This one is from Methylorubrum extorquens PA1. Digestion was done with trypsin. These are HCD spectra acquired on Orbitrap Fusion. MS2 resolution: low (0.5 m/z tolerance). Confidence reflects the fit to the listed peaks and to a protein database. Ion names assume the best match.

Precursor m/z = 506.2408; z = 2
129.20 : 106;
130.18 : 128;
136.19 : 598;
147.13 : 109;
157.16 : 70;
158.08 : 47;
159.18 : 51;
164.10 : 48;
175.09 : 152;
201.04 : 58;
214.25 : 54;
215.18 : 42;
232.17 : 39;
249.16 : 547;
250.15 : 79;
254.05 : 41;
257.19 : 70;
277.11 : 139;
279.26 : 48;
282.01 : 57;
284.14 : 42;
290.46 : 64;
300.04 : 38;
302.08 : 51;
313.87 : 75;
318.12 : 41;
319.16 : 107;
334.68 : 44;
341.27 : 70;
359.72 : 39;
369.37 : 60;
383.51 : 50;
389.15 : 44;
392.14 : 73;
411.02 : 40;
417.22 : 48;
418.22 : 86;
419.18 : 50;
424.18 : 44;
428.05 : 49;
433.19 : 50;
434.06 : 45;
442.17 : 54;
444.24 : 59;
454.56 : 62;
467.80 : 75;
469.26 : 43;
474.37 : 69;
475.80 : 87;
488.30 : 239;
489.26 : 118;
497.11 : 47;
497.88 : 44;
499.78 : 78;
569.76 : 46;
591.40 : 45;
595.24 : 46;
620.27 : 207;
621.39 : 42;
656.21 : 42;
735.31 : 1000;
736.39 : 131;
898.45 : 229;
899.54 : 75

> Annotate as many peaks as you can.
  175.09 y1 +R
  319.16 y3 +GS
  418.22 y4 +V
  620.27 y6 +DS
  735.31 y7 +D
  898.45 y8 +Y
  277.11 b2 +LY
  392.14 b3 +D
  157.16 y1-H2O
  488.30 y5-NH3
  249.16 a2
  136.19 imm Y
  621.39 y6+i
  736.39 y7+i
  899.54 y8+i

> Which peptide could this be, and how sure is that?
LYDDSVGSR
Reliability: 0.99

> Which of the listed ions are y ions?
y1, y3, y4, y6, y7 and y8.

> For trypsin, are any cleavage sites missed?
No missed sites.

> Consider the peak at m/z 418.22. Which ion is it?
m/z 418.22 is labelled y4, which refers to the last 4 residues (VGSR), charge 1+.